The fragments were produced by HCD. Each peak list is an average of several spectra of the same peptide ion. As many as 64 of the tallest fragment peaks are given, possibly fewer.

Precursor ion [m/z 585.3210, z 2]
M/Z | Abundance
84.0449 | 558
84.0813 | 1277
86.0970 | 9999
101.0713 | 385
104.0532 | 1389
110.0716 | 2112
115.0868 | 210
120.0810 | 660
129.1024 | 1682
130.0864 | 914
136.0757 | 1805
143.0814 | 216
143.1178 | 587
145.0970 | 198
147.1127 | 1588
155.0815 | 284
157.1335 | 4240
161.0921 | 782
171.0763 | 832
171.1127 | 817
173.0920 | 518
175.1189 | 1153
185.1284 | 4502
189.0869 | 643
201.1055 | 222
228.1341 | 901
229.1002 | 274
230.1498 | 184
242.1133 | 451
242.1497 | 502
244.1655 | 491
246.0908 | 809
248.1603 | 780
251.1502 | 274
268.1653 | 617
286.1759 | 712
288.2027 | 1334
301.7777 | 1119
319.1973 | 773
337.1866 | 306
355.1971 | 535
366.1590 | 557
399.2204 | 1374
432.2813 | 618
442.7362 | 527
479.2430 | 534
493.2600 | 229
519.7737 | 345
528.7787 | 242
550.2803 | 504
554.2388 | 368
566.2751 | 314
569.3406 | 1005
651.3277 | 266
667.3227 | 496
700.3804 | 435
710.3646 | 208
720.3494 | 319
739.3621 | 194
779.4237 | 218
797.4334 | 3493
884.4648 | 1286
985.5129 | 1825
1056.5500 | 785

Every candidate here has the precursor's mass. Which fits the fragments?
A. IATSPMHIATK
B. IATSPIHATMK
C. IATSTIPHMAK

The answer is IATSPMHIATK, option A. Matched b and y ions per candidate: 16 for A, 12 for B and 11 for C.

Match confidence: 99%
Interpreted peaks: 84.0813 imm(K-NH3), 86.0970 imm(L/I), 104.0532 imm(M), 110.0716 imm(H), 129.1024 y1-H2O, 130.0864 y1-NH3, 145.0970 int AT-CO, 147.1127 y1, 155.0815 int AT-H2O, 157.1335 a2, 161.0921 int TS-CO, 171.0763 int TS-H2O, 173.0920 int AT, 185.1284 b2, 189.0869 int TS, 201.1055 int PM-CO, 229.1002 int PM, 230.1498 y2-H2O, 248.1603 y2, 251.1502 int HI, 268.1653 b3-H2O, 286.1759 b3, 319.1973 y3, 355.1971 b4-H2O, 366.1590 int PMH, 399.2204 y7(2+), 432.2813 y4, 442.7362 y8(2+), 479.2430 int PMHI, 493.2600 y9(2+), 519.7737 y10-H2O(2+), 528.7787 y10(2+), 550.2803 int PMHIA, 569.3406 y5, 651.3277 int PMHIAT, 700.3804 y6, 720.3494 b7-H2O, 779.4237 y7-H2O, 797.4334 y7, 884.4648 y8, 985.5129 y9, 1056.5500 y10